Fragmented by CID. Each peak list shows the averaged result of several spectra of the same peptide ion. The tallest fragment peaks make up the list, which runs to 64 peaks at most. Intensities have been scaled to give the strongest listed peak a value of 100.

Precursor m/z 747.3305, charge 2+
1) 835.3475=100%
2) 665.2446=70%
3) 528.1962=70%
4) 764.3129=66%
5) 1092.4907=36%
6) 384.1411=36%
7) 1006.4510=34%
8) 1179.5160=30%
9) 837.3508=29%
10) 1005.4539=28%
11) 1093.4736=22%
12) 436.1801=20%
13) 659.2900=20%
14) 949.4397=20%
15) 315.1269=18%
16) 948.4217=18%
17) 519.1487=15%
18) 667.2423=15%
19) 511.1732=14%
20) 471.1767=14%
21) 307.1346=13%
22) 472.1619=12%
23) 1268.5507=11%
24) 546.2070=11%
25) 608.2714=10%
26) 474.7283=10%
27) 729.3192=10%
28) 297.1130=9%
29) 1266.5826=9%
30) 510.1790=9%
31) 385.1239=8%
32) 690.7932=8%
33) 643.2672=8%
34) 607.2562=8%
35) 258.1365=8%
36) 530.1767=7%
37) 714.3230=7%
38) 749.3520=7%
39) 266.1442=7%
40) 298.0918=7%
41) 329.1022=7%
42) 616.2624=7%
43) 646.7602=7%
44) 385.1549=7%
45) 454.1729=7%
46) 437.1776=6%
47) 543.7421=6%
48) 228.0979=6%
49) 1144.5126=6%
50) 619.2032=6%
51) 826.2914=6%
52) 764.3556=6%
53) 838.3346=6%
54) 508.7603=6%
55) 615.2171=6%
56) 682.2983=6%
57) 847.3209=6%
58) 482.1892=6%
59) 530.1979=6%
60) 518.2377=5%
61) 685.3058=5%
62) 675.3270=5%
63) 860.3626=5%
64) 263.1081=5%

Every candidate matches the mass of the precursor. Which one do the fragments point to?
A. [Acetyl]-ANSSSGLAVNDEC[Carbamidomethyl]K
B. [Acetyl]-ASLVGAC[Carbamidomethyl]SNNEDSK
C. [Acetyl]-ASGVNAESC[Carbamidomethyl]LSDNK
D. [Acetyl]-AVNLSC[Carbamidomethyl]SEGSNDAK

Choice A, [Acetyl]-ANSSSGLAVNDEC[Carbamidomethyl]K. Counting the matched b and y ions gives 15 for A, 1 for B, 1 for C and 1 for D.

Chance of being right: 99%
Peak assignments:
228.0979 b2
258.1365 int. SGL
297.1130 b3-H2O
298.0918 b3-NH3
307.1346 y2
315.1269 b3
384.1411 b4-H2O
385.1239 b4-NH3
436.1801 y3
437.1776 y3 13C
471.1767 b5-H2O
472.1619 b5-NH3
474.7283 y8++
519.1487 int. NDEC[Carbamidomethyl]
528.1962 b6-H2O
546.2070 b6
659.2900 b7
665.2446 y5
682.2983 y13-NH3++
690.7932 y13++
764.3129 y6
835.3475 y7
948.4217 y8
949.4397 y8 13C
1005.4539 y9
1006.4510 y9 13C
1092.4907 y10
1179.5160 y11